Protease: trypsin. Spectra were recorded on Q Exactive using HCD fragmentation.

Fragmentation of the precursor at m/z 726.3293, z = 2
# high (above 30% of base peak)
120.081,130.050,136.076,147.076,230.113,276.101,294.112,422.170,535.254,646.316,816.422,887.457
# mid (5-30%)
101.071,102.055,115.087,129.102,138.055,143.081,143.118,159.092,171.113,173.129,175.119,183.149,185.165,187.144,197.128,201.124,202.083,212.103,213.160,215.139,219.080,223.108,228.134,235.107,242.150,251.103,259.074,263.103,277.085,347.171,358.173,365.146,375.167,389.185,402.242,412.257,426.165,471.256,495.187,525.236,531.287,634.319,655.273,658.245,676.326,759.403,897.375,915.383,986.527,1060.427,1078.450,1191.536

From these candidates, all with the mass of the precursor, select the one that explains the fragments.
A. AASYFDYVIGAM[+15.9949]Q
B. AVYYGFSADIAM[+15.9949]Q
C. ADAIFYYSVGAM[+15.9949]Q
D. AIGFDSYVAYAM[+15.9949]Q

The answer is A.

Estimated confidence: very strong
Peak assignments: y1 (147.076); y2 (294.112); y3 (365.146); y4 (422.170); y5 (535.254); y6 (634.319); b2 (143.081); b3 (230.113); b6 (655.273); y1-NH3 (130.050); y2-H2O (276.101); y2-NH3 (277.085); y4-CH4SO (358.173); y5-CH4SO (471.256); b3-H2O (212.103); b4-H2O (375.167); a2 (115.087); internal-IG-CO (143.118); internal-IG (171.113); internal-VI-CO (185.165); internal-VI (213.160); internal-AM[+15.9949] (219.080); internal-SY-CO (223.108); internal-FD-CO (235.107); internal-IGA (242.150); internal-SY (251.103); internal-FD (263.103); internal-IGAM[+15.9949] (389.185); internal-YFD (426.165); internal-FDYV (525.236); imm. Q (101.071); imm. F (120.081); imm. Y (136.076)